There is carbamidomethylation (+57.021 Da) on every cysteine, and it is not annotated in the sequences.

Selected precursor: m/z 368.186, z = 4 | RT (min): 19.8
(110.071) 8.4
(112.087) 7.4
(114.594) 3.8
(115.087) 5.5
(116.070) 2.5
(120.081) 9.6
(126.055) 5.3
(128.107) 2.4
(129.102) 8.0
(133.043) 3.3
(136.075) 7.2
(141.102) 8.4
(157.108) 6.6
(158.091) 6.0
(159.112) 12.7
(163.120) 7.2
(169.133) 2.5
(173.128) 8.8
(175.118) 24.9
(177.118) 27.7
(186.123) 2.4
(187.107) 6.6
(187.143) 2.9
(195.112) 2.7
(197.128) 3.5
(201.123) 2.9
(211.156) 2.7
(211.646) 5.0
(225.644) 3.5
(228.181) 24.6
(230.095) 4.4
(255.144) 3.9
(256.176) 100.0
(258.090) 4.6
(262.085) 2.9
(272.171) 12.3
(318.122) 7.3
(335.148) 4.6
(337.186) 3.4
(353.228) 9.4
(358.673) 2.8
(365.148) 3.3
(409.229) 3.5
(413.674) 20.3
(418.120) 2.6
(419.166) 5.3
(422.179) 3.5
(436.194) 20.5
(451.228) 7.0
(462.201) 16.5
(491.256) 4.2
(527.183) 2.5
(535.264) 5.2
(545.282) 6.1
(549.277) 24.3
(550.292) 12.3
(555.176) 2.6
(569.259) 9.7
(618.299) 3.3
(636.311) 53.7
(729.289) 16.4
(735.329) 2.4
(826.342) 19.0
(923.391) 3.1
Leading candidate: RVPPPPPCCHPR (99%)
Modified residues: only the fixed ones
Elemental formula: C63H100N22O15S2
Bond coverage: 10 of 11
Peak labels:
110.071 → H immonium
112.087 → R-17 immonium
120.081 → b2-17^2+
133.043 → C(cam) immonium
157.108 → y1-18
158.091 → y1-17
169.133 → int. VP-28
175.118 → y1
177.118 → b3^2+
195.112 → int. PP
197.128 → int. VP
225.644 → b4^2+
228.181 → a2
230.095 → int. PC-28
255.144 → y2-17
256.176 → b2
258.090 → int. PC
272.171 → y2
353.228 → b3
365.148 → y5^2+
409.229 → y3
413.674 → y6^2+
418.120 → int. PCC
462.201 → y7^2+
555.176 → int. PCCH
569.259 → y4
729.289 → y5
826.342 → y6
923.391 → y7

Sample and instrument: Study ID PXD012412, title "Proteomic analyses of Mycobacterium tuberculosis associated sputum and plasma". The study covers Mycobacterium tuberculosis and Homo sapiens. Peptides were produced with trypsin as the protease. These are HCD spectra acquired on Q Exactive.